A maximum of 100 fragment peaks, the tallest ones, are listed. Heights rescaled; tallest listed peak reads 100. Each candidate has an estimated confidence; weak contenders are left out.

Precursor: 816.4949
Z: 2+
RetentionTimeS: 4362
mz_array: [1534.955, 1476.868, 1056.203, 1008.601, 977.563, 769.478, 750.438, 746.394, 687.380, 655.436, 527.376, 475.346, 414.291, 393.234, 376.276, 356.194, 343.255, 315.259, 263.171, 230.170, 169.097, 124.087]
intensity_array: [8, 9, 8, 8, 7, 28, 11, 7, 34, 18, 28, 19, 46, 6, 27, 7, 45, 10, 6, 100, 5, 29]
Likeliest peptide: (+229.16)-LALQNIGSMVK(+229.16) (high, 99%)
PTMs: a TMT 6/10/11-plex tag on the N-terminus and a TMT 6/10/11-plex tag on K11
Formula: C67[13C]8H132N16[15N]2O19S
Cleavages seen: 8 of 10
Precursor neutral mass: 1630.975 Da
Order not fixed by the main ion series: G7-M9
Peak labels:
m/z 230.170: whole tag
m/z 315.259: a(1)
m/z 343.255: b(1)
m/z 356.194: internal LQN
m/z 376.276: y(1)
m/z 414.291: b(2)
m/z 475.346: y(2)
m/z 527.376: b(3)
m/z 655.436: b(4)
m/z 750.438: y(5)
m/z 769.478: b(5)
m/z 977.563: y(7)
m/z 1008.601: b(8)-H2O

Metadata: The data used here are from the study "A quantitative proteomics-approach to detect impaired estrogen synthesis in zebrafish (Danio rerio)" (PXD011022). Species: Danio rerio. Tissue homogenized in urea/thiourea/CHAPS/TEAB; TCEP reduction, iodoacetamide alkylation, overnight trypsin digestion; TMT-6plex labelling and pooling; nanoLC gradient 5–95% acetonitrile, data-dependent acquisition on Q Exactive. Conditions of this sample: material: liver; time: 21 days exposure. Enzyme: trypsin. MS instrument: Q Exactive.